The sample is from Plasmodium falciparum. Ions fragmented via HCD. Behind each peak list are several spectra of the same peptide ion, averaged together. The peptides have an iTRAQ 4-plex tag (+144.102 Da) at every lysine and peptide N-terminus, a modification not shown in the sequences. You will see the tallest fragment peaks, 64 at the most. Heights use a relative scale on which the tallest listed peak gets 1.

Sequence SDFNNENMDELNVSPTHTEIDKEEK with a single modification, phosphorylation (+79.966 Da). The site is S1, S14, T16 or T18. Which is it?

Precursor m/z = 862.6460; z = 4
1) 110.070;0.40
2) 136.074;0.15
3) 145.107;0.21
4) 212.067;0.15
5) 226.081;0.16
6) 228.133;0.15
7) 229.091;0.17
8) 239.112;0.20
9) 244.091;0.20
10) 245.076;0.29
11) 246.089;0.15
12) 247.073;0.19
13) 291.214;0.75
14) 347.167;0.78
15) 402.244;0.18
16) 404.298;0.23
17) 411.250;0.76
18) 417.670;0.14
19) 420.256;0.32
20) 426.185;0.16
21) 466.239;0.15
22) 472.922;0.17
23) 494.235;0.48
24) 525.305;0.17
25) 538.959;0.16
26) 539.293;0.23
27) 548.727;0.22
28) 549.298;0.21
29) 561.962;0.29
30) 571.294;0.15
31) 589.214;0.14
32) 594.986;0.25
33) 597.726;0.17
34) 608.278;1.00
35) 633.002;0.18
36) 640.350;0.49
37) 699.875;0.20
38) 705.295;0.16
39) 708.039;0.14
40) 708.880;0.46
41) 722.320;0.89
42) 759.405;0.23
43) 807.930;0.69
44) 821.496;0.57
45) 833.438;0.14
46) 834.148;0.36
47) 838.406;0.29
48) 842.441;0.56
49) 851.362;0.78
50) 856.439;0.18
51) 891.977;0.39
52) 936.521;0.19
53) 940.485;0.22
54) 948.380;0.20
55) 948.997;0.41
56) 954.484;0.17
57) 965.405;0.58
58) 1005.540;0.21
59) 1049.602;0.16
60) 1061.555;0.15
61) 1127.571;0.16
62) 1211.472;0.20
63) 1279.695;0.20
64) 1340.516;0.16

S14 bears the modification, and the peptide is SDFNNENMDELNVS(ph)PTHTEIDKEEK. Take y11+++ at 538.959, y10++ at 759.405 and y11++ at 807.930: this evidence fits S14 and not T16. A modification at S14 accounts for y8++ at 640.350, y9++ at 708.880 and y11++ at 807.930, whereas one at T18 does not. Looking at b2 at 347.167, b4 at 608.278 and b5 at 722.320, the match is with S14, not with S1.

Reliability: 0.99
Peak annotations:
110.07	imm(H)
145.11	whole tag
226.08	NE-H2O internal
228.13	LN internal
229.09	NN internal
239.11	TH internal
244.09	NE internal
245.08	DE internal
246.09	NM internal
247.07	MD internal
291.21	y1
347.17	b2
402.24	y2-H2O
411.25	y4++
420.26	y2
466.24	a3
472.92	y9+++
494.24	b3
525.31	y6++
538.96	y11+++
539.29	y11+++ isotope
549.30	y3
608.28	b4
640.35	y8++
699.88	y9-H2O++
705.30	b5-NH3
708.88	y9++
722.32	b5
759.41	y10++
807.93	y11++
821.50	y4
842.44	y12-H3PO4++
851.36	b6
891.98	y13-H3PO4++
936.52	y5
948.38	b7-NH3
949.00	y14-H3PO4++
965.41	b7
1005.54	y15-H3PO4++
1049.60	y6
1127.57	y17-H3PO4++
1211.47	b9
1279.70	y8
1340.52	b10